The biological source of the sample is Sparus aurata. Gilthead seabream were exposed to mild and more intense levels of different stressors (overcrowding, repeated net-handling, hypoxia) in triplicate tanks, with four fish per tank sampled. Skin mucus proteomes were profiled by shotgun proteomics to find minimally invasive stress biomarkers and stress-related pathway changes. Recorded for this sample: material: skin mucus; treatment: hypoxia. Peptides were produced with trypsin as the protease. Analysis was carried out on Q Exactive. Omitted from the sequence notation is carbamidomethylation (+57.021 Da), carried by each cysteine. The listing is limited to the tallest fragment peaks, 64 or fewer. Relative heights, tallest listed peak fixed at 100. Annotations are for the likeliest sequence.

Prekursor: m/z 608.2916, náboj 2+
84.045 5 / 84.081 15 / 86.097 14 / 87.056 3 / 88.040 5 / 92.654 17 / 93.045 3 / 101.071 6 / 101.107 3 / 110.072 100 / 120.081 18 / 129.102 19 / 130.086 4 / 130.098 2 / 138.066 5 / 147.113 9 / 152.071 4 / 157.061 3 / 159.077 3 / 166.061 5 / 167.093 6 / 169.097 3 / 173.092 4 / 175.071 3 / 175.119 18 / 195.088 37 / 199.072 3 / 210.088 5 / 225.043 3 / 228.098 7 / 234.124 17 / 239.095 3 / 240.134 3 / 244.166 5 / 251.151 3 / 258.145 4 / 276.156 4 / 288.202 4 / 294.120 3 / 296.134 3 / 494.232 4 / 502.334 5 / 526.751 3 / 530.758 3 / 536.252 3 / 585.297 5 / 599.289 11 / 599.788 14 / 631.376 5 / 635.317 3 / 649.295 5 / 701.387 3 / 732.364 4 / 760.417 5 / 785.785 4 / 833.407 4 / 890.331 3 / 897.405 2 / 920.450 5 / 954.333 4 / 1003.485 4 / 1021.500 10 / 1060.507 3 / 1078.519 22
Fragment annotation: 175.119 y1 | 288.202 y2 | 502.334 y4 | 631.376 y5 | 760.417 y6 | 920.450 y7 | 1021.500 y8 | 1078.519 y9 | 195.088 b2 | 296.134 b3 | 1003.485 y8-H2O | 1060.507 y9-H2O | 530.758 y9-H2O^2 | 167.093 a2 | 599.289 precursor-H2O^2 | 159.077 int(GT) | 84.045 immonium E-H2O | 86.097 immonium L/I | 110.072 immonium H | 599.788 precursor-H2O^2 M+1
Likeliest peptide: HGTCEETLIR
Confidence: firm
Modifications: only the fixed ones
Share of listed intensity explained: 54%
Backbone bonds with an ion: 8 of 9
Protein match: Annexin (LOC115592787, A0A671XRZ8)
Protein's organism: Sparus aurata
Measured neutral mass: 1214.569 Da
Residues whose order the peaks leave open: T7-L8